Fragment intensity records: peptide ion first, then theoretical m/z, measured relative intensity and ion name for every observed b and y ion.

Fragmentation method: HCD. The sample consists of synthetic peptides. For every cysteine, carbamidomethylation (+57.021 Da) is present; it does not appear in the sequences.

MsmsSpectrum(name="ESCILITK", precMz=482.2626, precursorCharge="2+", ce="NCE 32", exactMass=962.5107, peakList={147.1128: (30, "y1"), 217.0819: (4, "b2"), 248.1605: (100, "y2"), 361.2445: (51, "y3"), 374.2253: (10, "y6(2+)"), 377.1125: (3, "b3"), 417.7413: (2, "y7(2+)"), 474.3286: (88, "y4"), 587.4127: (46, "y5"), 747.4433: (30, "y6"), 834.4753: (9, "y7")})

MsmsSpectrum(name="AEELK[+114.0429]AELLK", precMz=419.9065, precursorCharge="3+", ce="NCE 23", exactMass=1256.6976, peakList={147.1128: (23, "y1"), 187.1441: (2, "y3(2+)"), 201.0870: (97, "b2"), 260.1969: (17, "y2"), 287.1840: (5, "y5(2+)"), 330.1296: (32, "b3"), 343.1794: (21, "b5(2+)"), 373.2809: (24, "y3"), 378.6980: (2, "b6(2+)"), 408.2529: (49, "y6(2+)"), 443.2137: (19, "b4"), 464.7949: (42, "y7(2+)"), 502.3235: (31, "y4"), 529.3162: (43, "y8(2+)"), 573.3607: (100, "y5"), 593.8375: (16, "y9(2+)"), 685.3515: (7, "b5"), 756.3887: (3, "b6"), 815.4985: (14, "y6"), 885.4312: (4, "b7"), 998.5153: (5, "b8")})

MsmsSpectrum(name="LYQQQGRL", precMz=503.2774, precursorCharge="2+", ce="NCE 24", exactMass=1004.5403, peakList={132.1019: (57, "y1"), 277.1547: (33, "b2"), 345.2245: (23, "y3"), 365.2037: (38, "y6(2+)"), 405.2133: (17, "b3"), 446.7354: (32, "y7(2+)"), 473.2831: (16, "y4"), 601.3416: (61, "y5"), 729.4002: (100, "y6"), 892.4636: (17, "y7")})

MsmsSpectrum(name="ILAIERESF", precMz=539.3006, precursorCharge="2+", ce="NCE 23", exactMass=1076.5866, peakList={166.0863: (5, "y1"), 227.1754: (42, "b2"), 253.1183: (2, "y2"), 298.2125: (15, "b3"), 411.2966: (3, "b4"), 426.2165: (3, "y7(2+)"), 456.7611: (3, "b8(2+)"), 482.7585: (4, "y8(2+)"), 538.2620: (3, "y4"), 540.3392: (1, "b5"), 667.3046: (18, "y5"), 696.4403: (1, "b6"), 780.3887: (21, "y6"), 825.4828: (3, "b7"), 851.4258: (100, "y7"), 912.5149: (5, "b8"), 964.5098: (12, "y8")})

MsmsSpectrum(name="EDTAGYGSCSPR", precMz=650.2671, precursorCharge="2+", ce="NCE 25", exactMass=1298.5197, peakList={245.0768: (11, "b2"), 272.1717: (9, "y2"), 346.1245: (14, "b3"), 359.2037: (9, "y3"), 413.6793: (3, "y7(2+)"), 417.1616: (6, "b4"), 442.1900: (3, "y8(2+)"), 474.1831: (7, "b5"), 477.7085: (4, "y9(2+)"), 519.2344: (15, "y4"), 528.2324: (11, "y10(2+)"), 585.7458: (1, "y11(2+)"), 606.2664: (15, "y5"), 637.2464: (10, "b6"), 663.2879: (100, "y6"), 694.2679: (2, "b7"), 781.2999: (2, "b8"), 826.3512: (35, "y7"), 883.3727: (91, "y8"), 954.4098: (26, "y9"), 1055.4575: (10, "y10")})

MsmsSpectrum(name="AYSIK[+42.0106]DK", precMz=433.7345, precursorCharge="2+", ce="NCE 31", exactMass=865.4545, peakList={147.1128: (5, "y1"), 235.1077: (17, "b2"), 262.1397: (16, "y2"), 322.1397: (3, "b3"), 398.2160: (1, "y6(2+)"), 432.2453: (59, "y3"), 545.3293: (18, "y4"), 632.3614: (100, "y5"), 795.4247: (9, "y6")})

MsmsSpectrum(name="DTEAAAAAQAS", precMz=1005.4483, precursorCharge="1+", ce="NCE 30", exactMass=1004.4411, peakList={305.1456: (19, "y3"), 346.1245: (15, "b3"), 417.1616: (55, "b4"), 488.1987: (56, "b5"), 559.2358: (100, "b6"), 630.2729: (90, "b7"), 701.3101: (29, "b8"), 900.4058: (31, "b10")})

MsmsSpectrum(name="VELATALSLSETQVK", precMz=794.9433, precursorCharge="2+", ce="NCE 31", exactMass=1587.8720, peakList={147.1128: (8, "y1"), 229.1183: (100, "b2"), 246.1812: (9, "y2"), 342.2024: (43, "b3"), 374.2398: (10, "y3"), 413.2395: (12, "b4"), 475.2875: (26, "y4"), 514.2871: (7, "b5"), 585.3243: (14, "b6"), 604.3301: (14, "y5"), 691.3621: (52, "y6"), 698.4083: (5, "b7"), 785.4404: (3, "b8"), 804.4462: (56, "y7"), 891.4782: (99, "y8"), 1004.5623: (64, "y9"), 1075.5994: (38, "y10"), 1176.6471: (54, "y11"), 1247.6842: (30, "y12"), 1360.7682: (14, "y13")})